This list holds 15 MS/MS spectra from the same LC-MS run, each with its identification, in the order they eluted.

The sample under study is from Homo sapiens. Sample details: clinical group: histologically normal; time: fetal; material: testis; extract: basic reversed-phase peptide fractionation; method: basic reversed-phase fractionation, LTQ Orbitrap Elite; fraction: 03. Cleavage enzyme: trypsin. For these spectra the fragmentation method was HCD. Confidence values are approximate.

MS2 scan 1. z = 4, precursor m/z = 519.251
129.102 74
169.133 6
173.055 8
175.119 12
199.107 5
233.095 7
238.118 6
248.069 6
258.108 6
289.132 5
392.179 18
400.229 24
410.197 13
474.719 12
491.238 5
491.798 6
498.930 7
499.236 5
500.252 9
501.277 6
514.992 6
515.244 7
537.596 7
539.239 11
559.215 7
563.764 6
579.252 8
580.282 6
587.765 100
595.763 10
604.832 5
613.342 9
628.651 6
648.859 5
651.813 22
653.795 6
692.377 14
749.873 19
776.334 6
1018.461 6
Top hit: [Carbamyl]-M[Oxidation]KQEPVKPEEGRDMANR
Chance of being right: 0.99
Chemical formula: C83H140N28O30S2
Taxon: Homo sapiens
Peak labels:
587.765 → y10++
651.813 → y11++
749.873 → y13++
392.179 → y10+++
410.197 → y7++
474.719 → y8++
175.119 → y1
539.239 → y9++
500.252 → y13+++
579.252 → y10-NH3++
515.244 → precursor-NH3++++ 13C
559.215 → b4-NH3
514.992 → precursor-NH3++++
628.651 → y16+++
258.108 → internal QE
491.238 → y4

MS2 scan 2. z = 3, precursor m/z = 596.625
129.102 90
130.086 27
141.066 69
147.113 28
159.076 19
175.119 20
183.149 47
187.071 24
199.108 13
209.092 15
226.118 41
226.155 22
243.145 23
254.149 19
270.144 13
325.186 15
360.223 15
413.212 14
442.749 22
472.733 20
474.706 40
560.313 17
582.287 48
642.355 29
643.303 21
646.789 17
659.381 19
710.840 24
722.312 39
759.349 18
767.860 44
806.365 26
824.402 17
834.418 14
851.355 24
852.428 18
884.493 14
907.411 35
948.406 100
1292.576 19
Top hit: [Carbamyl]-PINKSEKPESC[Carbamidomethyl]DNVK
Chance of being right: 0.99
Chemical formula: C73H122N22O28S
Taxon: Homo sapiens
Peak labels:
948.406 → y8
129.102 → y1-H2O
141.066 → b1
767.860 → y13++
474.706 → y8++
722.312 → y6
147.113 → y1
130.086 → y1-NH3
710.840 → y12++
851.355 → y7
243.145 → internal NK
226.155 → a2
254.149 → b2
1292.576 → y11
759.349 → y13-NH3++
646.789 → y11++
824.402 → y14++
360.223 → y3

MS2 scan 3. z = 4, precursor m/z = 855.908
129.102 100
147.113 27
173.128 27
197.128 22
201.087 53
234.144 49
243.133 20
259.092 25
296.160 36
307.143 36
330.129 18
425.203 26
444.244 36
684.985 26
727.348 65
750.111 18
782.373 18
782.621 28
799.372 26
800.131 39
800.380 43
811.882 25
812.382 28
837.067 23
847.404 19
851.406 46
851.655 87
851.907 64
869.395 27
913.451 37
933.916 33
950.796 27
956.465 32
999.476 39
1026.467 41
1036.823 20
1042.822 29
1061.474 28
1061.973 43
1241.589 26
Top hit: [Gln->pyro-Glu]-QLAEEETKITDKGKEDKENRDQSAQC[Carbamidomethyl]TASK
Chance of being right: 0.90
Chemical formula: C138H230N42O57S
Taxon: Homo sapiens
Peak labels:
129.102 → y1-H2O
851.655 → precursor-NH3++++
727.348 → y19+++
851.907 → precursor-NH3++++ 13C
201.087 → internal AE
234.144 → y2
851.406 → precursor-H2O++++
1026.467 → y18++
999.476 → y26+++
913.451 → y24+++
296.160 → b3
933.916 → y16++
956.465 → y25+++
812.382 → y14++ 13C
869.395 → y15++
147.113 → y1
799.372 → y21+++
1241.589 → b11
425.203 → b4
259.092 → internal EE
811.882 → y14++
837.067 → y22+++
197.128 → a2
330.129 → internal AEE

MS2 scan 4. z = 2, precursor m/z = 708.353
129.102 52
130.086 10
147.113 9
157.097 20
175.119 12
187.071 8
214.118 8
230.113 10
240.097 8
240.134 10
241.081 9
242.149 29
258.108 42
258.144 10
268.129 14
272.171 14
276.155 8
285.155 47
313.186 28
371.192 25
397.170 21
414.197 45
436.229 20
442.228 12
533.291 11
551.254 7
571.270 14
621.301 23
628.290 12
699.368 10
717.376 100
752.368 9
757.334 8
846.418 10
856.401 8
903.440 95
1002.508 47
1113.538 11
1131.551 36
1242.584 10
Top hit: [Carbamyl]-IQEVGEPSKEEK
Chance of being right: 0.99
Chemical formula: C59H98N16O24
Taxon: Homo sapiens
Peak labels:
717.376 → y6
903.440 → y8
129.102 → a1
1002.508 → y9
285.155 → b2
414.197 → b3
258.108 → internal QE
1131.551 → y10
313.186 → internal PSK
621.301 → y11-H2O++
397.170 → b3-NH3
157.097 → b1
268.129 → b2-NH3
571.270 → internal PSKEE
442.228 → internal EPSK
533.291 → y4
1113.538 → y10-H2O
230.113 → internal QE-CO
846.418 → y7
1242.584 → y11-NH3
130.086 → y1-NH3
258.144 → y2-H2O
699.368 → y6-H2O
147.113 → y1
187.071 → internal GE
276.155 → y2
240.097 → internal QE-H2O

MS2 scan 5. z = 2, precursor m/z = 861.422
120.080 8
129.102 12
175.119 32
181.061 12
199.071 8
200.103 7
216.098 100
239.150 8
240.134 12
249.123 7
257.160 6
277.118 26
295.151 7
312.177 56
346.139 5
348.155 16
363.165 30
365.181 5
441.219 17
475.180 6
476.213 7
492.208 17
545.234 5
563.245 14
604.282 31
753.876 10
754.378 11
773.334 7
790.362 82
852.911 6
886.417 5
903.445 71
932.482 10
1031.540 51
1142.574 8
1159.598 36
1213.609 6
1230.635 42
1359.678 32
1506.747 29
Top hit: SQFEAQKIWYEHR
Chance of being right: 0.99
Chemical formula: C79H112N22O22
Taxon: Homo sapiens
Peak labels:
216.098 → b2
790.362 → y5
903.445 → y6
312.177 → y2
1031.540 → y7
1230.635 → y9
1159.598 → y8
175.119 → y1
1359.678 → y10
604.282 → y4
363.165 → b3
1506.747 → y11
277.118 → internal FE
492.208 → b4
441.219 → y3
348.155 → internal FEA
563.245 → b5
754.378 → y11++ 13C
932.482 → b8
753.876 → y11++
120.080 → imm(F)
1142.574 → y8-NH3
199.071 → b2-NH3
476.213 → internal QFEA
200.103 → internal AQ
295.151 → y2-NH3
773.334 → y5-NH3
249.123 → internal FE-CO
475.180 → b4-NH3
852.911 → precursor-NH3++
1213.609 → y9-NH3
257.160 → internal QK
346.139 → b3-NH3
545.234 → b5-H2O
886.417 → y6-NH3

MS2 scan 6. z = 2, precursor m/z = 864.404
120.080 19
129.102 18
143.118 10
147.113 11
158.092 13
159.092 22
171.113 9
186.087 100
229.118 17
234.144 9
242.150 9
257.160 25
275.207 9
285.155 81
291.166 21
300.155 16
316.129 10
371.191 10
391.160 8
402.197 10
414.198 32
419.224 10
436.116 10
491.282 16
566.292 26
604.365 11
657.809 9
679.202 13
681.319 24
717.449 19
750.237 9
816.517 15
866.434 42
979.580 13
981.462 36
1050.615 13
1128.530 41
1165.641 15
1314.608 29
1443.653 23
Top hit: [Carbamyl]-AAVEWFDGKDFQGSK
Chance of being right: 0.99
Chemical formula: C78H110N20O25
Taxon: Homo sapiens
Peak labels:
186.087 → b2
285.155 → b3
866.434 → y8
1128.530 → y10
981.462 → y9
414.198 → b4
1314.608 → y11
566.292 → y5
257.160 → a3
681.319 → y6
1443.653 → y12
159.092 → imm(W)
291.166 → y3
120.080 → imm(F)
129.102 → y1-H2O
229.118 → internal VE
300.155 → internal AVE
158.092 → a2
147.113 → y1
143.118 → internal AV-CO
402.197 → y4-NH3
316.129 → internal EW
419.224 → y4
171.113 → internal AV
234.144 → y2
657.809 → y11++
391.160 → internal DFQ

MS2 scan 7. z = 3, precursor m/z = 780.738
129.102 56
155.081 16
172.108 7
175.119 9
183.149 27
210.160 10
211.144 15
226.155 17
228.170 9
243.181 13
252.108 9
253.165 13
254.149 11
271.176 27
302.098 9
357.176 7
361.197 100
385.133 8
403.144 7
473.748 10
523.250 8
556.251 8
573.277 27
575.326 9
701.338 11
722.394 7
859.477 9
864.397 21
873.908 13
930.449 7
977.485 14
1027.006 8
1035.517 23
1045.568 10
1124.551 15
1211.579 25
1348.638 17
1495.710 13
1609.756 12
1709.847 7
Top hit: [Carbamyl]-KVPLLHNFHSFLYQPDWR
Chance of being right: 0.99
Chemical formula: C112H158N30O26
Taxon: Homo sapiens
Peak labels:
361.197 → y2
183.149 → internal PL-CO
271.176 → b2
573.277 → y4
1211.579 → y9
1035.517 → y16++
864.397 → y6
1348.638 → y10
1124.551 → y8
211.144 → internal PL
977.485 → y7
243.181 → a2
1495.710 → y11
253.165 → b2-H2O
873.908 → y13++
1609.756 → y12
254.149 → b2-NH3
701.338 → y5
175.119 → y1
252.108 → internal HN
575.326 → internal PLLHN
556.251 → y4-NH3
1027.006 → y16-NH3++
930.449 → y14++
172.108 → b1
722.394 → internal PLLHNF

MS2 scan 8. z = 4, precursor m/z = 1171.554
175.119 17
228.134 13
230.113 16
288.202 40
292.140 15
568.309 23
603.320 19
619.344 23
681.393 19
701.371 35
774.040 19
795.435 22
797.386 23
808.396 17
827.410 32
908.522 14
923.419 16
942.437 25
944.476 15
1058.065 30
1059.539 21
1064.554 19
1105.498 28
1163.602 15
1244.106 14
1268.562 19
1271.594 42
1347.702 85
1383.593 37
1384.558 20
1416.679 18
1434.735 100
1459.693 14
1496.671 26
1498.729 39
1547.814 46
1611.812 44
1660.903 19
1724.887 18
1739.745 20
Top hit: [Carbamyl]-KHEAFESDLAAHQDRVEQIAAIAQELNELDYYDSHNVNTR
Chance of being right: 0.90
Chemical formula: C200H304N60O71
Taxon: Homo sapiens
Peak labels:
1383.593 → y11
827.410 → y7
1105.498 → y9
1496.671 → y12
942.437 → y8
797.386 → b21+++
1739.745 → y14
603.320 → y5
1268.562 → y10
175.119 → y1
292.140 → b2-NH3

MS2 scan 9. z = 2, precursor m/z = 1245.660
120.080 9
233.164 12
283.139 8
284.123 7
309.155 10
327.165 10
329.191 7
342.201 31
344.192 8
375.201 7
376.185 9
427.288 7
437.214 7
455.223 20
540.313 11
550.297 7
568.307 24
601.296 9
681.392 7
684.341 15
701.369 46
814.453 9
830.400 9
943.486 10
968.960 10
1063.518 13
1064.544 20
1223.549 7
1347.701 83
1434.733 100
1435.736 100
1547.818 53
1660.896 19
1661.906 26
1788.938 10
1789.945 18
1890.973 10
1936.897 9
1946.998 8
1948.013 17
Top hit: FLNPAGTQ[Deamidated]LISPSVSYLPFGAGPR
Chance of being right: 0.90
Close rivals: FLN[Deamidated]PAGTQLISPSVSYLPFGAGPR, probability 0.10
Chemical formula: C116H176N28O33
Taxon: Homo sapiens
Peak labels under the best match:
1435.736 → y14 13C
1434.733 → y14
1347.701 → y13
1547.818 → y15
1661.906 → y16 13C
1064.544 → y10
455.223 → b4-NH3
1660.896 → y16
1789.945 → b17
1948.013 → y19
233.164 → a2
327.165 → internal PAGT
943.486 → b9
1890.973 → y18
814.453 → y8
120.080 → imm(F)
830.400 → b8
283.139 → internal NPA
375.201 → b3
329.191 → y3

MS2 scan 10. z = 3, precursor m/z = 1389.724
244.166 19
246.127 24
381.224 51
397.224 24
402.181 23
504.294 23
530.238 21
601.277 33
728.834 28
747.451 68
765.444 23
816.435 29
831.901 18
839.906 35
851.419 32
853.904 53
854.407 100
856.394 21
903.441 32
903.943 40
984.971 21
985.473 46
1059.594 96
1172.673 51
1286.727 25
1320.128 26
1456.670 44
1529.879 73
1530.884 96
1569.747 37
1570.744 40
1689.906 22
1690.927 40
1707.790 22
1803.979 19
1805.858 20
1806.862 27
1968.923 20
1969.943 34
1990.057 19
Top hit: C[Carbamidomethyl]LQQALHTFQNDIHVYPIWLC[Carbamidomethyl]PFILPSQPGLVHPK
Chance of being right: 0.90
Chemical formula: C195H292N50O48S2
Taxon: Homo sapiens
Peak labels:
854.407 → b14++ 13C
1530.884 → y14 13C
1059.594 → y10
1529.879 → y14
747.451 → y7
853.904 → b14++
1172.673 → y11
381.224 → y3
985.473 → b16++ 13C
1456.670 → b12
1570.744 → b13 13C
903.943 → b15++ 13C
1569.747 → b13
601.277 → b5
903.441 → b15++
851.419 → b7
728.834 → b12++
1806.862 → b15 13C
397.224 → internal PIW
246.127 → a2
402.181 → b3
765.444 → y14++
504.294 → internal PGLVH
1689.906 → y15
984.971 → b16++
530.238 → b4
1968.923 → b16
1805.858 → b15
244.166 → y2

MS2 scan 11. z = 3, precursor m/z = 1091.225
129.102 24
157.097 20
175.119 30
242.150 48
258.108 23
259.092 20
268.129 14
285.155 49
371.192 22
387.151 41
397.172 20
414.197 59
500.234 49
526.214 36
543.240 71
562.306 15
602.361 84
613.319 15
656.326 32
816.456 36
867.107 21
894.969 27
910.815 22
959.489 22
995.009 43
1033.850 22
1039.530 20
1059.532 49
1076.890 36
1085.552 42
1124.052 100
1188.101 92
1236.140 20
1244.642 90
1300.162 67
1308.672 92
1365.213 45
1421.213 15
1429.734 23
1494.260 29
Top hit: [Carbamyl]-LQEEIQLKEEAENNLAAFRADVDAATLAR
Chance of being right: 0.99
Chemical formula: C139H227N41O50
Taxon: Homo sapiens
Peak labels:
1124.052 → y21++
1308.672 → y24++
1188.101 → y22++
1244.642 → y23++
602.361 → y6
543.240 → b4
1300.162 → y24-NH3++
414.197 → b3
1059.532 → y20++
500.234 → internal QEEI
285.155 → b2
242.150 → internal IQ
1365.213 → y25++
995.009 → y19++
1085.552 → precursor-NH3+++
387.151 → internal QEE
816.456 → y8
526.214 → b4-NH3
656.326 → b5
175.119 → y1
1494.260 → y27++
894.969 → y17++
129.102 → a1
258.108 → internal QE
1429.734 → y26++
371.192 → internal EIQ
959.489 → y18++
397.172 → b3-NH3
157.097 → b1
259.092 → internal EE
1421.213 → y26-NH3++
268.129 → b2-NH3

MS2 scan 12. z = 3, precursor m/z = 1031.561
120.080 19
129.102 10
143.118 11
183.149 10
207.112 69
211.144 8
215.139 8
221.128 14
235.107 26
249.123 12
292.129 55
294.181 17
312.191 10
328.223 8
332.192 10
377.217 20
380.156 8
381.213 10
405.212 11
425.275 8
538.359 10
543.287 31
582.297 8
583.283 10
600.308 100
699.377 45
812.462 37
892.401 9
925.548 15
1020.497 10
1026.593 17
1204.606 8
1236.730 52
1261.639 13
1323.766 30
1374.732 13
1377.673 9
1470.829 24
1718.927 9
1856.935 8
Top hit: SFGIEDKDKQIITFFSPLTILVGPNGAGK
Chance of being right: 0.99
Chemical formula: C143H226N34O42
Taxon: Homo sapiens
Peak labels:
600.308 → y7
207.112 → a2
292.129 → b3
1236.730 → y13
699.377 → y8
812.462 → y9
543.287 → y6
1323.766 → y14
235.107 → b2
1470.829 → y15
377.217 → a4
120.080 → imm(F)
1026.593 → y11
294.181 → internal PLT-H2O
925.548 → y10
221.128 → internal TF-CO
1261.639 → b11
1374.732 → b12
249.123 → internal TF
405.212 → b4
538.359 → internal PLTIL
129.102 → y1-H2O
332.192 → y4
1020.497 → b9
583.283 → y7-NH3
183.149 → internal PL-CO
312.191 → internal PLT
892.401 → b8
211.144 → internal PL
215.139 → internal IT
328.223 → internal IIT
1856.935 → b16
425.275 → internal PLTI

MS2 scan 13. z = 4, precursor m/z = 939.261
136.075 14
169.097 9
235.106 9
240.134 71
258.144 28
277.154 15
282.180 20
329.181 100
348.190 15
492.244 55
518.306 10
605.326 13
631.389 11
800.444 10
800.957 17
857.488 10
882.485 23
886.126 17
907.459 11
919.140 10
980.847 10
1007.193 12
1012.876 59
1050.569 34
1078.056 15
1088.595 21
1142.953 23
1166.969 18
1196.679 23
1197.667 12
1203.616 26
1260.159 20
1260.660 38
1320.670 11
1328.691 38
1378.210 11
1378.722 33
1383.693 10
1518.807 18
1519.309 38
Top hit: [Carbamyl]-TLAYLLPAIVHINHQPYLERGDGPIC[Carbamidomethyl]LVLAPTR
Chance of being right: 0.90
Chemical formula: C171H273N47O46S
Taxon: Homo sapiens
Peak labels:
329.181 → b3
240.134 → b2-H2O
1012.876 → y27+++
492.244 → b4
1519.309 → y27++ 13C
1328.691 → y23++
1260.660 → y22++ 13C
1050.569 → y28+++
1378.722 → y24++ 13C
258.144 → b2
1203.616 → y21++
1196.679 → y11
282.180 → internal LPA
1260.159 → y22++
1518.807 → y27++
886.126 → y23+++
348.190 → internal LAY
277.154 → internal YL
1078.056 → y19++
136.075 → imm(Y)
605.326 → b5
1378.210 → y24++
631.389 → internal PAIVHI
518.306 → internal PAIVH
919.140 → y24+++
800.444 → b14++
235.106 → internal AY
169.097 → internal PA

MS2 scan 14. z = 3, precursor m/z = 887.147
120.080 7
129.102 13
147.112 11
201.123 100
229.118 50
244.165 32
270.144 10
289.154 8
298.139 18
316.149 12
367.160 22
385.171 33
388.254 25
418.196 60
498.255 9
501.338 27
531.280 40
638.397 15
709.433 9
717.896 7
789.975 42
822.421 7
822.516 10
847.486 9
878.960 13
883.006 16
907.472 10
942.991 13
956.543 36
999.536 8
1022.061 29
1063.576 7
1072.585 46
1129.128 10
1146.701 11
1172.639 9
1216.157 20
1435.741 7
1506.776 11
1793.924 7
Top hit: DISSITMFADYRLPQVLAHLGALK
Chance of being right: 0.99
Chemical formula: C121H195N31O34S
Taxon: Homo sapiens
Peak labels:
201.123 → a2
229.118 → b2
1072.585 → y19++
789.975 → y14++
956.543 → y17++
385.171 → b4-H2O
1022.061 → y18++
501.338 → y5
388.254 → y4
1216.157 → y22++
298.139 → b3-H2O
883.006 → y16++
638.397 → y6
129.102 → y1-H2O
316.149 → b3
147.112 → y1
1146.701 → y11
1129.128 → y20++
822.516 → y8
498.255 → b5-H2O
1172.639 → y21++
847.486 → y15++
709.433 → y7
120.080 → imm(F)
1063.576 → y19-H2O++

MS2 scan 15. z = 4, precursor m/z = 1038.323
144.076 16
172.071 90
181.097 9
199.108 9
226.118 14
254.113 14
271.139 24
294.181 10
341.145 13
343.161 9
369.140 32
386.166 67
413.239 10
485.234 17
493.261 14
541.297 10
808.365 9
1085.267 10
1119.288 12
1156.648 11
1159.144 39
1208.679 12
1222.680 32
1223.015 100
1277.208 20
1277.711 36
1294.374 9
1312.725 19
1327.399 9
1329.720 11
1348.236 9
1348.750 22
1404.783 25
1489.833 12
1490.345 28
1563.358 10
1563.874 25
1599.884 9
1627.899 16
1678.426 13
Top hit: [Carbamyl]-QVDVPTLTGAFGILAAHVPTLQVLRPGLVVVHAEDGTTSK
Chance of being right: 0.90
Chemical formula: C186H305N51O56
Taxon: Homo sapiens
Peak labels:
1223.015 → y36+++ 13C
172.071 → b1
386.166 → b3
1159.144 → y22++
1277.711 → y24++ 13C
1222.680 → y36+++
369.140 → b3-NH3
1490.345 → y29++ 13C
1404.783 → y27++
271.139 → b2
1277.208 → y24++
1312.725 → y25++
485.234 → b4
144.076 → a1
254.113 → b2-NH3
493.261 → y5
1208.679 → y23++
1489.833 → y29++
1156.648 → y34+++
1085.267 → y32+++
541.297 → internal PTLTGA
413.239 → internal PTLT
1348.236 → y26++
181.097 → internal PT-H2O
808.365 → y8
199.108 → internal PT